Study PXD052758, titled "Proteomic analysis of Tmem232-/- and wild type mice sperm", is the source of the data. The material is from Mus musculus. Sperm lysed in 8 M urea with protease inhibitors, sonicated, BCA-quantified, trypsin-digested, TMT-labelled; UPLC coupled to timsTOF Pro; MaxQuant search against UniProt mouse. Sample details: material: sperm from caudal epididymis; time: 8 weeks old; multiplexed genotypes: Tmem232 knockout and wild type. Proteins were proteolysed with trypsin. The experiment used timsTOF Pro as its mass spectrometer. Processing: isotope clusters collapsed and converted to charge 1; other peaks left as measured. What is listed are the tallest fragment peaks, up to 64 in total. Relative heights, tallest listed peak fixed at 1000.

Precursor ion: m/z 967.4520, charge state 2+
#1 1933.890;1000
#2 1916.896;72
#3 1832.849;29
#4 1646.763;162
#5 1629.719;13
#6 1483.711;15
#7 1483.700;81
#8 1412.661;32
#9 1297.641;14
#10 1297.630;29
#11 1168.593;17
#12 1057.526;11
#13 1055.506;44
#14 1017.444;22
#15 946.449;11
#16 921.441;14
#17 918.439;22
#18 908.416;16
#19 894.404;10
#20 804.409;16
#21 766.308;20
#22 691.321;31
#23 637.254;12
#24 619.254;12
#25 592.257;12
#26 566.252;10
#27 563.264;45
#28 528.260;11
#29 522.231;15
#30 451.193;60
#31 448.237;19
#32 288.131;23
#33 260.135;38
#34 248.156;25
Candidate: TWYAN[Deamidated]EIHNLQDAETK (confidence 99%)
PTMs: deamidation on N5
Molecular formula: C85H124N22O30
Calculated monoisotopic mass: 1932.8854 Da
Bonds covered: 14 of 15
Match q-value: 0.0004
Precursor neutral mass: 1932.889 Da
Assignments:
248.156: y2
448.237: y4
563.264: y5
691.321: y6
804.409: y7
918.439: y8
1055.506: y9
528.260: y9(2+)
1168.593: y10
1297.641: y11
1412.661: y12
1483.700: y13
1646.763: y14
1832.849: y15
288.131: b2
451.193: b3
522.231: b4
637.254: b5
766.308: b6
894.404: b15(2+)
1629.719: y14-17
908.416: y15-17(2+)
619.254: b5-18
260.135: a2
1933.890: p